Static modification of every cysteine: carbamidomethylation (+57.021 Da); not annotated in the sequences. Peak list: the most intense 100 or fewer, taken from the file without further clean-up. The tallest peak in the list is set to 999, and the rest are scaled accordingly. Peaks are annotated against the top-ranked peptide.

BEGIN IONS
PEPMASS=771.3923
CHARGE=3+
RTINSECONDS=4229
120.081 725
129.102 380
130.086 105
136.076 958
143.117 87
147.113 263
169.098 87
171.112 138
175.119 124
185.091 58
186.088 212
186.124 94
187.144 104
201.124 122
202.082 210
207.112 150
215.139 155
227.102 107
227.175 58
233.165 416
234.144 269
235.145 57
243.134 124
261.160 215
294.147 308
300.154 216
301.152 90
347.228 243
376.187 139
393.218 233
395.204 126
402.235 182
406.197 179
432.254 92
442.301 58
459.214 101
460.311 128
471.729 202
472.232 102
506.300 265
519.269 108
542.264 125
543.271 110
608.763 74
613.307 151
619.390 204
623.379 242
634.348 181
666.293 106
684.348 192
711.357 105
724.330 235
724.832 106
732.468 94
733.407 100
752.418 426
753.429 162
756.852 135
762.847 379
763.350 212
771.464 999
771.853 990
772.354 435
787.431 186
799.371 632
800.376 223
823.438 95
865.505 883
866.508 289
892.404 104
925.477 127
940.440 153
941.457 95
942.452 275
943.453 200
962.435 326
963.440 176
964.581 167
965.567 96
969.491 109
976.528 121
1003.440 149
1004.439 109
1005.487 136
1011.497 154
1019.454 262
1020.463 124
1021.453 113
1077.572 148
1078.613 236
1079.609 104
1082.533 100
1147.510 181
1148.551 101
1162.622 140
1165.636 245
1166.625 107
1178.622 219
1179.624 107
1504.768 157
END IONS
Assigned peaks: 147.11 = y(1) +K, 234.14 = y(2) +S, 347.23 = y(3) +I, 460.31 = y(4) +L, 623.38 = y(5) +Y, 752.42 = y(6) +E, 865.51 = y(7) +I, 964.58 = y(8) +V, 1078.61 = y(9) +N, 1165.64 = y(10) +S, 395.20 = b(4), 542.26 = b(5) +F, 613.31 = b(6) +A, 684.35 = b(7) +A, 799.37 = b(8) +D, 962.44 = b(9) +Y, 1019.45 = b(10) +G, 1147.51 = b(11) +Q, 724.33 = b(14)++ +SNV, 129.10 = y(1)-H2O, 130.09 = y(1)-NH3, 442.30 = y(4)-H2O, 608.76 = b(12)-H2O++, 666.29 = b(13)-NH3++, 143.12 = internal GI-CO, 171.11 = internal GI, 186.09 = internal GQ, 201.12 = internal IS, 202.08 = internal SN, 215.14 = internal IE-CO, 227.18 = internal LI, 243.13 = internal IE, 301.15 = internal SNV, 406.20 = internal IEY, 120.08 = immonium F, 136.08 = immonium Y, 724.83 = b(14)++ M+1, 800.38 = b(8) M+1, 866.51 = y(7) M+1, 963.44 = b(9) M+1, 1020.46 = b(10) M+1, 1079.61 = y(9) M+1
Peptide candidates:
- SGIHFAADYGQSNVIEYLISK (confidence 99%)
Modified residues: none
Theoretical neutral mass: 2311.1485 Da
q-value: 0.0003
Observed mass: 2311.155 Da
Order not shown by the fragments: S1-H4

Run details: Digestion protease: trypsin. Frag. method: HCD.